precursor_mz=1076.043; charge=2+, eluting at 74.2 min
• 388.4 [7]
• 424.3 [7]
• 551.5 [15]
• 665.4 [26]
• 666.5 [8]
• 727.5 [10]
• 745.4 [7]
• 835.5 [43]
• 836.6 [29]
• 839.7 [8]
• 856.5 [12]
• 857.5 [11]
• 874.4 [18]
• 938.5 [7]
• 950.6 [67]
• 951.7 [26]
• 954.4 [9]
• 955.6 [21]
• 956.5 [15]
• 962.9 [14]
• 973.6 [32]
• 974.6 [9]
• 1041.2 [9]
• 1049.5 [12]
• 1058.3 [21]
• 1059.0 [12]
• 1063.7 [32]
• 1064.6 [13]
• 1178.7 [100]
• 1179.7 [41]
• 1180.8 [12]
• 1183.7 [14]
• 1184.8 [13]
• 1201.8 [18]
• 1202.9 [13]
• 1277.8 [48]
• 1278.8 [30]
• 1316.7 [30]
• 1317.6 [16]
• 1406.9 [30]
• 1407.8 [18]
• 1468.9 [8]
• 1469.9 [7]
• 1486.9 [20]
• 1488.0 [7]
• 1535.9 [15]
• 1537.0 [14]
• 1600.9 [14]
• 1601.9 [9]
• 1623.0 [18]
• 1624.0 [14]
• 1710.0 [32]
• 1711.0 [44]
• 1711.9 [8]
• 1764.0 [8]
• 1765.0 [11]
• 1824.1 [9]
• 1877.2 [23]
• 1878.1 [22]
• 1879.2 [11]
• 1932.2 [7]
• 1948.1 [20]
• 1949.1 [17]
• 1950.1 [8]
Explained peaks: 388.4 = y4 | 424.3 = b4-H2O | 551.5 = y5 | 665.4 = y6 | 666.5 = y6 M+1 | 727.5 = b7-H2O | 745.4 = b7 | 835.5 = y8 | 836.6 = y8 M+1 | 856.5 = b8-H2O | 874.4 = b8 | 950.6 = y9 | 951.7 = y9 M+1 | 955.6 = b9-H2O | 962.9 = y18^2 | 973.6 = b9 | 974.6 = b9 M+1 | 1063.7 = y10 | 1064.6 = y10 M+1 | 1178.7 = y11 | 1179.7 = y11 M+1 | 1183.7 = b11-H2O | 1184.8 = b11-H2O M+1 | 1201.8 = b11 | 1202.9 = b11 M+1 | 1277.8 = y12 | 1278.8 = y12 M+1 | 1316.7 = b12 | 1317.6 = b12 M+1 | 1406.9 = y13 | 1407.8 = y13 M+1 | 1468.9 = b14-H2O | 1486.9 = b14 | 1488.0 = b14 M+1 | 1535.9 = y14 | 1537.0 = y14 M+1 | 1600.9 = b15 | 1601.9 = b15 M+1 | 1623.0 = y15 | 1624.0 = y15 M+1 | 1710.0 = y16 | 1764.0 = b16 | 1877.2 = b17 | 1878.1 = b17 M+1 | 1948.1 = b18 | 1949.1 = b18 M+1
Top candidate: NITISSEEVDLDGLNYLAGK [99%]
Calculated mass: 2150.0743 Da; Bonds covered: 15 of 19; From protein: Glucose-6-phosphate isomerase (pgi, Q180C9); Location: 337-356; Species: Clostridioides difficile; Neutral mass: 2150.071 Da; Stretches of unproven order: N1-I2, T3-I4, G13-L14, G19-K20

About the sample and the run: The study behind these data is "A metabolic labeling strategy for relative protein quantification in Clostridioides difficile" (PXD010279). Sampled organism(s): Clostridioides difficile 630. Sample details: strain: 630Δerm; material: cells; extract: cytosolic protein fraction; medium: brain heart infusion (BHI) complex medium; time: late exponential phase; internal standard: 15N-labelled cells grown on 15N-CDCM. Enzymatic digestion was performed using trypsin. Acquired on LTQ Orbitrap Velos with CID. The fragment scans are low resolution (about ±0.5 m/z).